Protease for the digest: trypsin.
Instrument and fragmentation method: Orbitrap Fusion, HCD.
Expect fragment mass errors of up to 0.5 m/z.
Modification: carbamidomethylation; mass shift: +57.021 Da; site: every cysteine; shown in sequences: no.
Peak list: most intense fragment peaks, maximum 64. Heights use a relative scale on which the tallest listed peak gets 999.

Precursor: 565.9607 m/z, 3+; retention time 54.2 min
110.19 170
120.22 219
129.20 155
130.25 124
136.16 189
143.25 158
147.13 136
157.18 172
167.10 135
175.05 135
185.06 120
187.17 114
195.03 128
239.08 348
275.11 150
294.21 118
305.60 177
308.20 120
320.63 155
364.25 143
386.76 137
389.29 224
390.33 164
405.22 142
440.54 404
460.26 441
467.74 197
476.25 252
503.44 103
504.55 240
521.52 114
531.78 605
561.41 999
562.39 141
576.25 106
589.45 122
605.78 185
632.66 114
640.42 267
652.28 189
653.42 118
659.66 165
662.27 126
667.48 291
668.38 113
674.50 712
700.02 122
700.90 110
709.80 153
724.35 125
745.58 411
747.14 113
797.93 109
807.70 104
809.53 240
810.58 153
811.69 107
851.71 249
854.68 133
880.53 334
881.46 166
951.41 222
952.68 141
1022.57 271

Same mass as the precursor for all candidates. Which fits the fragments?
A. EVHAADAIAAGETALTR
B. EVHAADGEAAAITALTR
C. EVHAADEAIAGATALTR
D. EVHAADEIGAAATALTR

Answer B: EVHAADGEAAAITALTR. Count of matched b and y ions: 8 for A, 14 for B, 7 for C and 6 for D.

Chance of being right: 99%
Annotation: y(1) at 175.05, y(3) at 389.29, y(4) at 460.26, y(5) at 561.41, y(6) at 674.50, y(7) at 745.58, b(8) at 809.53, b(8)++ at 405.22, b(9) at 880.53, b(9)++ at 440.54, b(10) at 951.41, b(10)++ at 476.25, b(11) at 1022.57, y(1)-H2O at 157.18, b(7)-H2O at 662.27, imm(H) at 110.19, y(5) M+1 at 562.39, b(8) M+1 at 810.58, b(9) M+1 at 881.46